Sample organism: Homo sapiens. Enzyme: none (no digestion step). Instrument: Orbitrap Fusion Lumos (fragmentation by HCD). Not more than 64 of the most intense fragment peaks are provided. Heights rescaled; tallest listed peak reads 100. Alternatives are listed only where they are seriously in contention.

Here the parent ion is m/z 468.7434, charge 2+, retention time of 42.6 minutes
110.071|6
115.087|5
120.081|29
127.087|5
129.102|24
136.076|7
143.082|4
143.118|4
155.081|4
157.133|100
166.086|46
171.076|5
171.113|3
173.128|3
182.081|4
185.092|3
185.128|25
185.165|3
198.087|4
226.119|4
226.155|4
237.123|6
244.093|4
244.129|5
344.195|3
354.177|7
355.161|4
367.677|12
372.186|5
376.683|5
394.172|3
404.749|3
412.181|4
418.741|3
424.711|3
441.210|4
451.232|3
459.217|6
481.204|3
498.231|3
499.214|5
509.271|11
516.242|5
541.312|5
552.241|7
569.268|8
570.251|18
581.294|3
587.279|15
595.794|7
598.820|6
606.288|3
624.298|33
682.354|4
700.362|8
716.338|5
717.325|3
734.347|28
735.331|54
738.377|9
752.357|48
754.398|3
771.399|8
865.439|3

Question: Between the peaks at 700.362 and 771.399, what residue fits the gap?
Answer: A difference of 71.037 is observed; it matches alanine (A), residue mass 71.037.

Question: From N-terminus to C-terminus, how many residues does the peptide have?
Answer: 9 residues in total.

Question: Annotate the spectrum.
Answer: 166.086 -> y1 +F, 237.123 -> y2 +A, 509.271 -> y5 +KGS, 624.298 -> y6 +D, 752.357 -> y7 +Q, 376.683 -> y7(2+), 865.439 -> y8 +L, 185.128 -> b2 +AL, 700.362 -> b7, 771.399 -> b8 +A, 606.288 -> y6-18, 734.347 -> y7-18, 735.331 -> y7-17, 367.677 -> y7-18(2+), 424.711 -> y8-17(2+), 682.354 -> b7-18, 157.133 -> a2, 244.093 -> internal QD, 244.129 -> internal DK, 344.195 -> internal KGSA, 372.186 -> internal QDK, 120.081 -> imm(F)

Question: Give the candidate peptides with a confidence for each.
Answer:
* ALQDKGSAF | 0.99

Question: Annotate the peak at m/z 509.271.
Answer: m/z 509.271, ion y5, the last 5 residues (KGSAF), charge 1+.

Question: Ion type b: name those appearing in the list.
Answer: b2, b7 and b8.

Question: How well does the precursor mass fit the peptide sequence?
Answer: Calculated m/z: 468.7429; error: +1.1 ppm.